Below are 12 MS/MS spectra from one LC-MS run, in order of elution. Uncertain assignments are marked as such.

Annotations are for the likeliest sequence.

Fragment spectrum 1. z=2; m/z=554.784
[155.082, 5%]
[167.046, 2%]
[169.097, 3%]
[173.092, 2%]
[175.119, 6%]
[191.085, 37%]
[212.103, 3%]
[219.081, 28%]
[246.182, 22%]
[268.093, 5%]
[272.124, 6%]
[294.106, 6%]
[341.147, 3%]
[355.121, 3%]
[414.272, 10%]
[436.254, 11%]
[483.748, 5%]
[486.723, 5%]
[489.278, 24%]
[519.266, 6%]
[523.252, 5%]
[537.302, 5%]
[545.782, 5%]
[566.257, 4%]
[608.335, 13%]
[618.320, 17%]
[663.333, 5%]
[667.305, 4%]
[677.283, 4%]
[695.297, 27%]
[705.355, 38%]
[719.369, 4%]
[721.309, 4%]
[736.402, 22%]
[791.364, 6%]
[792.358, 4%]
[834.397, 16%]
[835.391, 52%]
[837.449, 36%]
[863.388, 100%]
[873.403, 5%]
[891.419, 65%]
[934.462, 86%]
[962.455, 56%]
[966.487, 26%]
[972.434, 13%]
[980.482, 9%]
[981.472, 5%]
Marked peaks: no assignments
Hits: unknown
Observed mass: 1107.553 Da

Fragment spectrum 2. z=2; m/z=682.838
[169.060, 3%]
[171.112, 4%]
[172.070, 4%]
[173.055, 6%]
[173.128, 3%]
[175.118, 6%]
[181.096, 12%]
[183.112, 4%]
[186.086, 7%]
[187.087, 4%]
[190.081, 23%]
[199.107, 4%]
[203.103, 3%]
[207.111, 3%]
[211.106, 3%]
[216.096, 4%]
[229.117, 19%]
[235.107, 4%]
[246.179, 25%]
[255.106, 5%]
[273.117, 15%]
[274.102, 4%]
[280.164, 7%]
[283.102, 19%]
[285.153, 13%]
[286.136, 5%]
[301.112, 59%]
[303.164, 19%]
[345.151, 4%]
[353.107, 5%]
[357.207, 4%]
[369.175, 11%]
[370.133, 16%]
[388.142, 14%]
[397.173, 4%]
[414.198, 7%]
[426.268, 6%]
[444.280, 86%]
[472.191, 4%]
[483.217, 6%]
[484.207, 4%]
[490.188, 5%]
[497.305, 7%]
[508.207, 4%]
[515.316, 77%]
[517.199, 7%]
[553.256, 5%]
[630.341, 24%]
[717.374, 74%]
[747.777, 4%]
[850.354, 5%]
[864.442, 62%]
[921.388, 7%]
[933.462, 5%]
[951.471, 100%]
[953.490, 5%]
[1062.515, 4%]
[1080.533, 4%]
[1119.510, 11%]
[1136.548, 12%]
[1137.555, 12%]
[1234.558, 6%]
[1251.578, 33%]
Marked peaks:
y2	246.179
y4	444.280
y5	515.316
y6	630.341
y7	717.374
y8	864.442
y9	951.471
y11	1136.548
y12	1251.578
b2	229.117
b3	286.136
b4	414.198
b8	850.354
b9	921.388
y4-H2O	426.268
y5-H2O	497.305
y9-H2O	933.462
y10-NH3	1062.515
y12-NH3	1234.558
b2-H2O	211.106
b4-NH3	397.173
b5-H2O	483.217
b5-NH3	484.207
int. PT-CO	171.112
int. N(+0.98)G	173.055
int. PT-H2O	181.096
int. GQ	186.086
int. PT	199.107
int. SF-CO	207.111
int. QS	216.096
int. SF	235.107
int. GQS-H2O	255.106
int. GQS	273.117
int. SDA	274.102
int. N(+0.98)GQ	301.112
int. N(+0.98)GQS	388.142
y11 iso1	1137.555
Hits: {"LN(+0.98)GQSFSDAPTVK": "98%"}
Formula: C59H93N15O22
Matched intensity: 79%
Observed mass: 1363.661 Da

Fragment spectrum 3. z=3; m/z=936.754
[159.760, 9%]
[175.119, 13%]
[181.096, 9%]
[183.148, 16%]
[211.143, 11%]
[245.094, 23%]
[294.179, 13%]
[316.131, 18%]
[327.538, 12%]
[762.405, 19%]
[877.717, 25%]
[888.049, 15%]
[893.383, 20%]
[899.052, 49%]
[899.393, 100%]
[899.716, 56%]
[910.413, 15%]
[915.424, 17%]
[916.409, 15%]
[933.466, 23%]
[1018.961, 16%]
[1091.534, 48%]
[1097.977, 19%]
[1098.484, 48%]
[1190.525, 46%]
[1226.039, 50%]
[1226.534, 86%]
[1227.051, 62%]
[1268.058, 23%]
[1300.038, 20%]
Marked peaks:
y1	175.119
y8	762.405
y10	933.466
y12	1091.534
y21++	1018.961
y23++	1097.977
y25++	1190.525
y26++	1226.039
y28+++	899.052
b2	211.143
y19-NH3++	893.383
b3-CH4SO	294.179
a2	183.148
int. PM(+15.99)A	316.131
y28+++ iso1	899.393
y23++ iso1	1098.484
y26++ iso1	1226.534
Hits: {"LPM(+15.99)AGQGTFSTQGNSSDGTGNGGSSVSLR and a sodium ion in place of a proton (+21.982 Da), position not fixed by the fragments": "40%"}
Observed mass: 2807.240 Da

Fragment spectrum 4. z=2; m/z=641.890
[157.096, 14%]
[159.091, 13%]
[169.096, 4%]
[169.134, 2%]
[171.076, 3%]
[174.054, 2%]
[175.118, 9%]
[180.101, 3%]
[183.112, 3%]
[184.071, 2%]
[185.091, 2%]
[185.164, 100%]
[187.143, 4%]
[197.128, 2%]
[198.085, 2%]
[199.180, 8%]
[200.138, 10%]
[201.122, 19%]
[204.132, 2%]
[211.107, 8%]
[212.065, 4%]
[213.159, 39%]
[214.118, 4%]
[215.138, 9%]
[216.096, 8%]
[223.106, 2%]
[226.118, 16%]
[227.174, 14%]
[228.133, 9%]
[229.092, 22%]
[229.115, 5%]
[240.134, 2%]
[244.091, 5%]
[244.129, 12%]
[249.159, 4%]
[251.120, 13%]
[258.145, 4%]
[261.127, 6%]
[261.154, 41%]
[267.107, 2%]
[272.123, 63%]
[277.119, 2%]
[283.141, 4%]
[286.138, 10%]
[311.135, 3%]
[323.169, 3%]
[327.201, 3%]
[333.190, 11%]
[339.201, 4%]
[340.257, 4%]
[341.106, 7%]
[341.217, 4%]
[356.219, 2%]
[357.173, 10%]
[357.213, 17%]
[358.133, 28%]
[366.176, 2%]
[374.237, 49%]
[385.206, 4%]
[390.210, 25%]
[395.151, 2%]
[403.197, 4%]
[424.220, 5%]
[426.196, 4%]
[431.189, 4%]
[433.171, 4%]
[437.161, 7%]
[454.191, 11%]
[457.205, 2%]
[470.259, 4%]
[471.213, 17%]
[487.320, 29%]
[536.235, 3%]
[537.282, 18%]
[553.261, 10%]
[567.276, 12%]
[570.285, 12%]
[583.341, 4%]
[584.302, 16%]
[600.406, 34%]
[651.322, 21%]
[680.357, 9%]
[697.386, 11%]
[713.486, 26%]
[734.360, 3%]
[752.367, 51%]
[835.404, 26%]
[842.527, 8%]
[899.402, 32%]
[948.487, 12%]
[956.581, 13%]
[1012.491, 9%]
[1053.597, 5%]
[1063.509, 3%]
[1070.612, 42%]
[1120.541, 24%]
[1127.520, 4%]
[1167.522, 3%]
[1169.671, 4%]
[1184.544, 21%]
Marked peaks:
y2	204.132
y3	261.154
y4	374.237
y5	487.320
y6	600.406
b2	229.115
b3	357.213
y3-NH3	244.129
y11-NH3++	583.341
b2-H2O	211.107
b3-H2O	339.201
a2	201.122
Hits: {"VEKPEVLLIGGK selected as M+1": "70%"}
Observed mass: 1281.765 Da (M+1 peak)

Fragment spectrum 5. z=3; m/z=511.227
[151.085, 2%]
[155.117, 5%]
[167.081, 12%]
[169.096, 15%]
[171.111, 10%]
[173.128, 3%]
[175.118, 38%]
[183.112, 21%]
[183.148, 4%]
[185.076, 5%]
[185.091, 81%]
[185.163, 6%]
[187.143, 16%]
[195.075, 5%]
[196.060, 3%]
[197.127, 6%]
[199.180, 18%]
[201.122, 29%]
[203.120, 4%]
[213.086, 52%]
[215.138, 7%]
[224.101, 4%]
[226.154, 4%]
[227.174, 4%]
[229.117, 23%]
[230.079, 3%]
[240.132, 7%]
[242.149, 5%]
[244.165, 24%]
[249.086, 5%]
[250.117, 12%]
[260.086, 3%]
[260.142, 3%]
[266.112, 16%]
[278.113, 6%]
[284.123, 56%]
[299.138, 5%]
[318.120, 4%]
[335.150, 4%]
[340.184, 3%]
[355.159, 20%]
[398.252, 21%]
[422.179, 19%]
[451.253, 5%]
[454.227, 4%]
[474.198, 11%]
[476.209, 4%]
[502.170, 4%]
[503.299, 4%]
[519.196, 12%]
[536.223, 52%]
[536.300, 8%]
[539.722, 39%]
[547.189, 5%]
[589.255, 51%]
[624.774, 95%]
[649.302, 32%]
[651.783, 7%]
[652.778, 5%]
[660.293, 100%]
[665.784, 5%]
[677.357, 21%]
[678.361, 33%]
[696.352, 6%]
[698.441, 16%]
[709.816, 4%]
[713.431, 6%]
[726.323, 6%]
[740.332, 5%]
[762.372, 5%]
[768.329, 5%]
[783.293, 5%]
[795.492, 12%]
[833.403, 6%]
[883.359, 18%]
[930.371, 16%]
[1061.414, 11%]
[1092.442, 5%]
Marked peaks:
y1	175.118
y2	335.150
y3	422.179
y4	536.223
y5	649.302
y7++	474.198
y8++	539.722
y9++	589.255
y10++	624.774
y11++	660.293
b2	213.086
b3	284.123
b4	355.159
b5	454.227
b8	883.359
y2-NH3	318.120
y4-NH3	519.196
y7-NH3	930.371
y8-NH3	1061.414
y11-NH3++	651.783
b2-H2O	195.075
b3-H2O	266.112
a2	185.091
int. PA	169.096
int. AV	171.111
int. PAA	240.132
int. AAV	242.149
Hits: {"DPAAVMFEINSC(+57.02)R with a sodium ion in place of a proton (+21.982 Da); the site is not settled": "90%"}
Observed mass: 1530.659 Da

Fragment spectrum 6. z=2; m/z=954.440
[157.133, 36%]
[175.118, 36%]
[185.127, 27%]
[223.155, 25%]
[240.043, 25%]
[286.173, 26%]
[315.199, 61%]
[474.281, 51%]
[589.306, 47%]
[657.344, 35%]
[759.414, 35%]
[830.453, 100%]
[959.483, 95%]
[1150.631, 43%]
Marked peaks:
y1	175.118
y3	474.281
y4	589.306
y6	759.414
y7	830.453
y8	959.483
b2	185.127
b3	286.173
a2	157.133
Hits: {"ALTENN(+0.98)GDMEAAVDWLR selected as M+2": "60%", "ALTEN(+0.98)NGDMEAAVDWLR selected as M+2": "25%"}
Observed mass: 1906.865 Da (M+2 peak)

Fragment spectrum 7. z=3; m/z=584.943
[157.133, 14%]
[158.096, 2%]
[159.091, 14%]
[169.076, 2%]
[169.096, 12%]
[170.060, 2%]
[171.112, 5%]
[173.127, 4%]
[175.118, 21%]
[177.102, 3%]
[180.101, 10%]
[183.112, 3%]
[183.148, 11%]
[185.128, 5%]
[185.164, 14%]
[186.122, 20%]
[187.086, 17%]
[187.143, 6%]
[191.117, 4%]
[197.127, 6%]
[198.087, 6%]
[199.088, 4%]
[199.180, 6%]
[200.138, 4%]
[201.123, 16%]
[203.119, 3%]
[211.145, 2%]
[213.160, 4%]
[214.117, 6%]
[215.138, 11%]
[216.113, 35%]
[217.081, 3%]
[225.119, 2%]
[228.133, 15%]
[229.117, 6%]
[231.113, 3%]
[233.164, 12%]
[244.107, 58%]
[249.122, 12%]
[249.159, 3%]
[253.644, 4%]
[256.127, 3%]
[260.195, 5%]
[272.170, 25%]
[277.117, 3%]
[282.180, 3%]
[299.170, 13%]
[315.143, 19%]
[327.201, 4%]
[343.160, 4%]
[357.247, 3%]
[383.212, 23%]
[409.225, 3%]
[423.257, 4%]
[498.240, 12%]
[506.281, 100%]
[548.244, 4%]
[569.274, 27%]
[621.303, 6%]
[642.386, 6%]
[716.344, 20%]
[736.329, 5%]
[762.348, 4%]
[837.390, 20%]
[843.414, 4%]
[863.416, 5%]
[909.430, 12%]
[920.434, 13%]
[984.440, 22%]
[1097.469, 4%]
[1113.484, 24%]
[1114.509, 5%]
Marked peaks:
y1	175.118
y3	383.212
y4	498.240
y5	569.274
y6	716.344
y7	863.416
y8	920.434
b2	169.096
b3	282.180
Hits: {"APLSDNSFGFFADAHR selected as M+1": "99%"}
Formula: C79H110N22O24
Matched intensity: 17%
Observed mass: 1751.807 Da (M+1 peak)

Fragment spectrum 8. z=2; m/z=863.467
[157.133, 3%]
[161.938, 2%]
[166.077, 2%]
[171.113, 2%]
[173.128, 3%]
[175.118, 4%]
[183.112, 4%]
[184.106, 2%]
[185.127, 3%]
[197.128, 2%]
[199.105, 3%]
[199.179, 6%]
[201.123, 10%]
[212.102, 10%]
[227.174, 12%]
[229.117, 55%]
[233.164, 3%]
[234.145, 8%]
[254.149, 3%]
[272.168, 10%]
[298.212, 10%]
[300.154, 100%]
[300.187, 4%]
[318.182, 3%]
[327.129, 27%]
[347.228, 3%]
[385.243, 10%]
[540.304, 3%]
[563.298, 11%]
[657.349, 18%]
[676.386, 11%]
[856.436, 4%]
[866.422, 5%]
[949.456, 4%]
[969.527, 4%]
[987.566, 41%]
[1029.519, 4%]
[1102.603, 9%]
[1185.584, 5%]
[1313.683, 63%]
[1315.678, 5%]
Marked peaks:
y1	175.118
y2	272.168
y5	657.349
y7	856.436
y8	969.527
y10	1185.584
b2	227.174
b3	298.212
a2	199.179
Hits: {"IIALETDIAQAQWPR selected as M+1": "70%"}
Observed mass: 1724.919 Da (M+1 peak)

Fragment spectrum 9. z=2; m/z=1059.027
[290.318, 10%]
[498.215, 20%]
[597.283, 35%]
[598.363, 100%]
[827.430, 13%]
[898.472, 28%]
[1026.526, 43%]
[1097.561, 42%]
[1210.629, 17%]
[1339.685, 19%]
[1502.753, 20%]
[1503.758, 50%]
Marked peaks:
y5	598.363
y7	827.430
y8	898.472
y9	1026.526
y10	1097.561
y12	1339.685
y13	1502.753
b5-H2O	498.215
b6-H2O	597.283
Hits: {"DDLATVYELAQANDPIVNR": "90%"}
Formula: C91H145N25O33
Matched intensity: 80%
Observed mass: 2116.039 Da
Peptide ends: one end was not made by the enzyme

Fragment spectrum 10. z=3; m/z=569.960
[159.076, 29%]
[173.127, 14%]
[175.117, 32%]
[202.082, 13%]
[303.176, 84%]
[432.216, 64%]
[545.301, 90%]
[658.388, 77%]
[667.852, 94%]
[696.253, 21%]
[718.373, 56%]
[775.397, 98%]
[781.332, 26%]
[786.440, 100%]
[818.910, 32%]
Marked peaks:
y1	175.117
y2	303.176
y3	432.216
y4	545.301
y5	658.388
y6	786.440
y11++	667.852
y12++	718.373
y13++	775.397
y14++	818.910
b2	159.076
b7	696.253
int. SN	202.082
Hits: {"ASNTGENLLQLLEQR with a sodium ion in place of a proton (+21.982 Da); the site is not settled": "90%"}
Observed mass: 1706.858 Da

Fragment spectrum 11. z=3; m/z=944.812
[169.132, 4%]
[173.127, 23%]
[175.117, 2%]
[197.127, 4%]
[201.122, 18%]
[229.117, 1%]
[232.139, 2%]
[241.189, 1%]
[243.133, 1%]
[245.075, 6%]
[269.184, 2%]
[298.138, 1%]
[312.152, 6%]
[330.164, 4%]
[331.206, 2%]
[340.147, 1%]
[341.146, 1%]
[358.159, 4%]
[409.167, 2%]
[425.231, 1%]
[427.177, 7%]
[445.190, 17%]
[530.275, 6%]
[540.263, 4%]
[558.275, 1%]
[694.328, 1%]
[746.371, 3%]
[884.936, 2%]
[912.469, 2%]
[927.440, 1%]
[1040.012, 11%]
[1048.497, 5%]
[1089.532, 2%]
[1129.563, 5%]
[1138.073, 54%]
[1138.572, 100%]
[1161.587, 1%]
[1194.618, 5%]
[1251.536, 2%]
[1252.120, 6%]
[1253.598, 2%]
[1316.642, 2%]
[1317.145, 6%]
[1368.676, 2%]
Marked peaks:
y1	175.117
y2	232.139
y3	331.206
y7	746.371
y10	1048.497
y11	1161.587
y20++	1040.012
y21++	1089.532
y22++	1138.073
y23++	1194.618
y24++	1252.120
y25++	1316.642
b2	201.122
b3	330.164
b4	445.190
b5	558.275
y22-NH3++	1129.563
b3-H2O	312.152
b4-H2O	427.177
b5-H2O	540.263
a2	173.127
a5	530.275
int. PV-CO	169.132
int. PV	197.127
int. DL	229.117
int. IE	243.133
int. ED	245.075
int. IED-H2O	340.147
int. IED	358.159
y22++ iso1	1138.572
y25++ iso1	1317.145
Hits: {"SIEDLPVPVDILSAEALSNTGQTEVGR plus a sodium ion in place of a proton (+21.982 Da), site not determined": "40%"}
Observed mass: 2831.414 Da

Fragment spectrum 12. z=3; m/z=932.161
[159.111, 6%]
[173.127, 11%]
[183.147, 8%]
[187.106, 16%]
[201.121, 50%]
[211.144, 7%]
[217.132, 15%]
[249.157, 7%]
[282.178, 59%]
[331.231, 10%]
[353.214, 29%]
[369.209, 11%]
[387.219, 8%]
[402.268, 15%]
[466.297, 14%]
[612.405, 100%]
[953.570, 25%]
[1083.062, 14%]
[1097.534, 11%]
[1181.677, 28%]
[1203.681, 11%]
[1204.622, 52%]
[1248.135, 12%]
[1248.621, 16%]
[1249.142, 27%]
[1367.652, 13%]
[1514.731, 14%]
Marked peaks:
y3	331.231
y4	402.268
y6	612.405
y9	953.570
y11	1181.677
y22++	1204.622
y23++	1248.135
b2	201.121
b4	387.219
b13	1367.652
b3-H2O	282.178
b4-H2O	369.209
a2	173.127
int. SV-CO	159.111
int. IP-CO	183.147
int. SV	187.106
int. IP	211.144
int. PIAA	353.214
int. PIAAI	466.297
Hits: {"ISVSPFANEIDTAFVDINNIPIAAIK plus a sodium ion in place of a proton (+21.982 Da), site not determined": "40%"}
Observed mass: 2793.461 Da

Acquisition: Enzymatic digestion was performed using trypsin. MS instrument: Q Exactive.